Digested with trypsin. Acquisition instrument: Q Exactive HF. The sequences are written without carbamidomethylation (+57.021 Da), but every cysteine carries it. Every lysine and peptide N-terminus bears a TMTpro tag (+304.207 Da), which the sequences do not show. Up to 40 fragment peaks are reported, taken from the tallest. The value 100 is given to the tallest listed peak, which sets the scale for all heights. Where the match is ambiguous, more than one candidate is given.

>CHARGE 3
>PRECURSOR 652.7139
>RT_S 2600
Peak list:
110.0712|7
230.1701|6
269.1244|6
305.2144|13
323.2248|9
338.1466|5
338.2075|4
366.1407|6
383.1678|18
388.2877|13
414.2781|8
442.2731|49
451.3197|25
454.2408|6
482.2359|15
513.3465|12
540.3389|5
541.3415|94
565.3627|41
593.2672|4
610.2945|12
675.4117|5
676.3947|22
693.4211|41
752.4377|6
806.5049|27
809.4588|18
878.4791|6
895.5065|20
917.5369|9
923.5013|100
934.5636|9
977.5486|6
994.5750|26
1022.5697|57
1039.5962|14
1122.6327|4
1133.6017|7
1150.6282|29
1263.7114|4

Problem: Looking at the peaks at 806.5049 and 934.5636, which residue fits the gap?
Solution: A gap of 128.0587 fits glutamine (Q), residue mass 128.0586.

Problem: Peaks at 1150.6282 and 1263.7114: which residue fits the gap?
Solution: The gap amounts to 113.0832; the matching residue is leucine or isoleucine (L/I) at residue mass 113.0841.

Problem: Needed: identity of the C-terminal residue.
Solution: K, lysine.

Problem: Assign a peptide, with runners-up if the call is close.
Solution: HVPGGGNVQIQNK - confident

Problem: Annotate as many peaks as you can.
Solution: 451.3197 [y(1) +K], 565.3627 [y(2) +N], 693.4211 [y(3) +Q], 806.5049 [y(4) +I], 934.5636 [y(5) +Q], 442.2731 [b(1) +H], 541.3415 [b(2) +V], 752.4377 [b(5) +PGG], 809.4588 [b(6) +G], 923.5013 [b(7) +N], 1022.5697 [b(8) +V], 1150.6282 [b(9) +Q], 1263.7114 [b(10) +I], 675.4117 [y(3)-H2O], 676.3947 [y(3)-NH3], 917.5369 [y(5)-NH3], 1133.6017 [b(9)-NH3], 414.2781 [a(1)], 513.3465 [a(2)], 895.5065 [a(7)], 994.5750 [a(8)], 1122.6327 [a(9)], 269.1244 [internal PGGG], 383.1678 [internal PGGGN], 482.2359 [internal PGGGNV], 110.0712 [immonium H], 305.2144 [tag ion]

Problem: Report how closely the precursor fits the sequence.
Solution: Taking 652.7139 as the calculated m/z, the error equals 0.0 ppm.

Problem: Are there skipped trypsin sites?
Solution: Missed sites: 0.

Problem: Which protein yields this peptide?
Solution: Microtubule-associated protein (Map4, A0A8I6ART8), residues 2066 to 2078.